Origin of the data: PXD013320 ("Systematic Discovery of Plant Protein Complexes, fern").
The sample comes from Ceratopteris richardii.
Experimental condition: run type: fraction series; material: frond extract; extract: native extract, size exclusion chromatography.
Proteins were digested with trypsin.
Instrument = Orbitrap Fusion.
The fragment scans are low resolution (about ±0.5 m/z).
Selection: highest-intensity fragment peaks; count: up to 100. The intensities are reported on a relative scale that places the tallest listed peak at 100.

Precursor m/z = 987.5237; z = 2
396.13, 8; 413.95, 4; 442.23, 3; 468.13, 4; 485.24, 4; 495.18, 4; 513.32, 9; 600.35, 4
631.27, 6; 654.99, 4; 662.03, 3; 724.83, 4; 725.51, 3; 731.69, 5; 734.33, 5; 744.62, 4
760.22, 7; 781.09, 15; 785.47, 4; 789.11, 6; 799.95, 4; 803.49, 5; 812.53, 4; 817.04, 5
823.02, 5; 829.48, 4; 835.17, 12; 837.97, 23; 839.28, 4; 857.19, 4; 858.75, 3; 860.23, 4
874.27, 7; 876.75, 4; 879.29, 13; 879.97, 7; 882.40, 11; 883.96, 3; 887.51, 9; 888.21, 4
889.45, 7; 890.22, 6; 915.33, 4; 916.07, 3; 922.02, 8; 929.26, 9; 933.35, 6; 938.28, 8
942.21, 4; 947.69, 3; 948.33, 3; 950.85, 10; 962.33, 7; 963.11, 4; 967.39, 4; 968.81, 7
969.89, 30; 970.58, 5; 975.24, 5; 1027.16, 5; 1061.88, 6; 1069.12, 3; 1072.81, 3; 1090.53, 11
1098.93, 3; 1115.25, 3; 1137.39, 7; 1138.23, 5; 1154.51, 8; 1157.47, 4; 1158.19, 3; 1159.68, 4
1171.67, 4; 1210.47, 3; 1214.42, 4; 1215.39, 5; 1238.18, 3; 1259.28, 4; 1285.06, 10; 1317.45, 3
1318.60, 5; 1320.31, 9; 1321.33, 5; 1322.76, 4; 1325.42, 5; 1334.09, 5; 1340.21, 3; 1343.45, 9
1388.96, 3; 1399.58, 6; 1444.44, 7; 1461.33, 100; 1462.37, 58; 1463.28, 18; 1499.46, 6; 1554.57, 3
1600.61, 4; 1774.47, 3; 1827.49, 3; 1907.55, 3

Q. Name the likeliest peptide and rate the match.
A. {"SLVGGVPNLFMVEGVDNVK": 0.99}

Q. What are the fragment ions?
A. 396.13 = b5-H2O; 413.95 = b5; 485.24 = a6; 495.18 = b6-H2O; 513.32 = b6; 631.27 = y6; 760.22 = y7; 781.09 = y14++; 837.97 = y16++; 887.51 = y17++; 967.39 = b10-NH3; 1137.39 = y10; 1138.23 = y10 M+1; 1214.42 = b12; 1343.45 = b13; 1461.33 = y13; 1462.37 = y13 M+1; 1600.61 = y15-NH3

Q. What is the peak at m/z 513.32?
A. m/z: 513.32 | Ion: b6 | Description: the first 6 residues (SLVGGV), charge 1+

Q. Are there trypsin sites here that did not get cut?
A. There are none.